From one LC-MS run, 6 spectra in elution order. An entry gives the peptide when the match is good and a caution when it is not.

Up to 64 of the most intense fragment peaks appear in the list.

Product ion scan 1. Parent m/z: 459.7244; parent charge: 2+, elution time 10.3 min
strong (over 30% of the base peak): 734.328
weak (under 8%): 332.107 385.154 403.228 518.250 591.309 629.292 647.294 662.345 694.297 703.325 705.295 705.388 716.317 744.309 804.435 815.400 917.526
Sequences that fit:
1. AISEDVER [99%]
Modified residues: none | Calculated mass: 917.4454 Da | Source protein: Glucose-methanol-choline oxidoreductase N-terminal domain-containing protein (PDIGIT_LOCUS3265, A0A9W4U8Q6) | Protein's organism: Periconia digitata
Explained peaks: 403.228: y3, 518.250: y4, 647.294: y5, 734.328: y6, 629.292: y5-H2O, 716.317: y6-H2O, 332.107: int SED

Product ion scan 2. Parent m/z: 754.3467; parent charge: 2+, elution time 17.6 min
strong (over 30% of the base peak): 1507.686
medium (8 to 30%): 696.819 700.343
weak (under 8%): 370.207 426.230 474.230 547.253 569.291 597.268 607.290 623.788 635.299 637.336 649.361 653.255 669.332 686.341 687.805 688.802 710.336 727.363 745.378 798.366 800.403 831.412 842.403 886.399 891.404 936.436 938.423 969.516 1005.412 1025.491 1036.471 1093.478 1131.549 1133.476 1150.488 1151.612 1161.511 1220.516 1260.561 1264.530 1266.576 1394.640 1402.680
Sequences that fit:
1. AGLEMAHYYGGNKP [75%]
Explained peaks: 798.366: y7, 1266.576: y11, 710.336: b7, 1036.471: b9, 1093.478: b10, 547.253: b10^2+, 1150.488: b11, 1264.530: b12, 696.819: b13^2+, 687.805: b13-H2O^2+

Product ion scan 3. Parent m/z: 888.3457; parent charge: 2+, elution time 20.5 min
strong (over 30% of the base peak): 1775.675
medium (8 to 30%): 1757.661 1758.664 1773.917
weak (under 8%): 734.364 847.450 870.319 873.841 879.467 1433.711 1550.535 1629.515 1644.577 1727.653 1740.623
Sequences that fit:
1. NIESDDSDLSANSIDK with an iron(III) ion in place of three protons (+52.911 Da) (unlocalised) [40%]
Explained peaks: 734.364: y7, 847.450: y8, 1644.577: y15-NH3, 1775.675: p

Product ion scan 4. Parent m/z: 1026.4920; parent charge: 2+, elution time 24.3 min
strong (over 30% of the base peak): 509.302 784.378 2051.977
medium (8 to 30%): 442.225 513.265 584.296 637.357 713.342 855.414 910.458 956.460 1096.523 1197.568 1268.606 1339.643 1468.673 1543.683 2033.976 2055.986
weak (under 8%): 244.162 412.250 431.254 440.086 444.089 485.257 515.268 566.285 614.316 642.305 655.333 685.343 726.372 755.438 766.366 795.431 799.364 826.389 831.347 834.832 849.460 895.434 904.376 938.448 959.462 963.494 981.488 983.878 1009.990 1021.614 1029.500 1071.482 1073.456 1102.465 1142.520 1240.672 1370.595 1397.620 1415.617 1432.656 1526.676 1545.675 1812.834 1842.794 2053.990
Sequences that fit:
1. AADLAAAEAATDADSAQPPAPK [99%]
Modified residues: none | Calculated mass: 2050.9807 Da | Source protein: Large ribosomal subunit protein mL49 (PDIGIT_LOCUS11628, A0A9W4UMP2) | Protein's organism: Periconia digitata
Explained peaks: 244.162: y2, 412.250: y4, 509.302: y5, 637.357: y6, 795.431: y8, 910.458: y9, 981.488: y10, 1096.523: y11, 1197.568: y12, 1268.606: y13, 1339.643: y14, 1468.673: y15, 442.225: b5, 513.265: b6, 584.296: b7, 713.342: b8, 784.378: b9, 855.414: b10, 956.460: b11, 1071.482: b12, 1142.520: b13, 1415.617: b16, 1543.683: b17, 963.494: y10-H2O, 566.285: b7-H2O, 766.366: b9-H2O, 938.448: b11-H2O, 1397.620: b16-H2O, 1526.676: b17-NH3, 685.343: a8, 2051.977: p

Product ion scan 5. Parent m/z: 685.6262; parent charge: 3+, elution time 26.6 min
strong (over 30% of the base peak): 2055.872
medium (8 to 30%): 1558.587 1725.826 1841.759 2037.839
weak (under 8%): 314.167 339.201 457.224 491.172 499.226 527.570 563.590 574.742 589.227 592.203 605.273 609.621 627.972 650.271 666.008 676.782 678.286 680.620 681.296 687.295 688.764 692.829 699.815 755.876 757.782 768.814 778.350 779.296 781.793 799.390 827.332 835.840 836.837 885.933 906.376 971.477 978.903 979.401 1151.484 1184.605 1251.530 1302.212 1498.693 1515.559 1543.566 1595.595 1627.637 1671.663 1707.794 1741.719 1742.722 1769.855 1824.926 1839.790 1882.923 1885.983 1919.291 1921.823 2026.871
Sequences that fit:
1. VDVALPSATQNEVSEDEAK + an iron(III) ion in place of three protons (+52.911 Da) (site open) [40%]
Explained peaks: 678.286: y6, 779.296: y14^2+, 835.840: y15^2+, 1741.719: y16, 314.167: b3, 592.203: y10-H2O^2+, 827.332: y15-NH3^2+, 1742.722: y16 M+1

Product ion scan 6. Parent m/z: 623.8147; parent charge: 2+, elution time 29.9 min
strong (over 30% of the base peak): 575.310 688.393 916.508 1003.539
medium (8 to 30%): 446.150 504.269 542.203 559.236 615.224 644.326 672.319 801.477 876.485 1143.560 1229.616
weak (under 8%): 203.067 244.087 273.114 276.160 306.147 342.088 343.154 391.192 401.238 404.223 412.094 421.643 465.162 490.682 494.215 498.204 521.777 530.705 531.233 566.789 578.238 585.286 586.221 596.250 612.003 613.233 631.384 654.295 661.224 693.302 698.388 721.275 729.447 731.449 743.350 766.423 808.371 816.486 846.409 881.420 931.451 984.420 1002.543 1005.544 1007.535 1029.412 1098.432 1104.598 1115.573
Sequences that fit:
1. NESDLLATIDR [99%]
Modified residues: none | Calculated mass: 1245.6201 Da | Source protein: ATP synthase subunit alpha (PDIGIT_LOCUS2153, A0A9W4U388) | Protein's organism: Periconia digitata
Explained peaks: 504.269: y4, 575.310: y5, 688.393: y6, 801.477: y7, 401.238: y7^2+, 916.508: y8, 1003.539: y9, 566.789: y10^2+, 244.087: b2, 446.150: b4, 559.236: b5, 672.319: b6, 743.350: b7, 273.114: y2-NH3, 1115.573: y10-NH3, 542.203: b5-NH3, 654.295: b6-H2O, 531.233: a5

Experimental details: Species: Periconia digitata. Proteomic data were generated to support genome annotation of the fungus Periconia digitata, grown in several liquid media. Mycelium proteins were extracted sequentially with different buffers and analysed by LC-MS/MS. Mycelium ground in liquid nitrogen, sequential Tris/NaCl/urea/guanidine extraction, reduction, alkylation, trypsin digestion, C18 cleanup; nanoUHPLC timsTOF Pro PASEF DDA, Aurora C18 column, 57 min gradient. Conditions of this sample: strain: Y3 (CNCM I-4278); material: mycelium. The peptides result from digestion with trypsin. Instrument = timsTOF Pro.